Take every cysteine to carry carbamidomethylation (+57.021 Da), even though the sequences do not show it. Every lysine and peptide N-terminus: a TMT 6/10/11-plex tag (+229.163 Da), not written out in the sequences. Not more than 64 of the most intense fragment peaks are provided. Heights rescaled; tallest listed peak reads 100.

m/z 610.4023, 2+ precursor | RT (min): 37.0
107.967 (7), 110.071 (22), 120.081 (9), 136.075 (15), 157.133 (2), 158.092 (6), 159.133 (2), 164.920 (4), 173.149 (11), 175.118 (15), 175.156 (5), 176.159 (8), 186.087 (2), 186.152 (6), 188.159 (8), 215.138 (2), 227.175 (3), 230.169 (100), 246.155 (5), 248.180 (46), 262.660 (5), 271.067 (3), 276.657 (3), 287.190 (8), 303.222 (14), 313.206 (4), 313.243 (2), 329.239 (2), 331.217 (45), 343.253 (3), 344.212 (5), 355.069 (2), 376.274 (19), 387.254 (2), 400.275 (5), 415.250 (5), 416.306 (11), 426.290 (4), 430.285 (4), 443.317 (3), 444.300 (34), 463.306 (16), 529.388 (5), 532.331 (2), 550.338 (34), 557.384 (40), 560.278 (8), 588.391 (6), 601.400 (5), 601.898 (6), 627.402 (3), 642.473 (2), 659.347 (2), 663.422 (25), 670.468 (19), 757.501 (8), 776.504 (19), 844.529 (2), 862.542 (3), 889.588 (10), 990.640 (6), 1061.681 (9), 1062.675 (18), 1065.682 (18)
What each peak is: cleaved tag 230.17 | b1+ 331.22 | b3+ 557.38 | y3+ 550.34 | b2+ 444.30 | y4+ 663.42 | y1+ 376.27 | y5+ 776.50 | b4+ 670.47 | y2+ 463.31 | a1+ 303.22 | a2+ 416.31 | y6+ 889.59 | b5+ 757.50 | precursor-H2O++ isotope 601.90 | precursor-H2O++ 601.40 | a3+ 529.39 | b2-H2O+ 426.29 | int(LL) 227.18 | b6+ 844.53 | a4+ 642.47 | y3-H2O+ 532.33
Match: TLLLSSK
Certainty: low, 60%
Alternative assignments: TILLSSK, very low, 20%; TIILSSK, very low, 20%
These differ only by I and L, which have the same mass.

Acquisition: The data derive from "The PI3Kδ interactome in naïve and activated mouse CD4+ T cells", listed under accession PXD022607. Sampled organism(s): Mus musculus. The sample: material: CD4+ T cell blasts; extract: streptavidin affinity purification; mixed: p110δ-AviTag vs control pull-down, unstimulated vs TCR-stimulated. For digestion, trypsin was used. Instrument = Q Exactive Plus; fragmentation = HCD.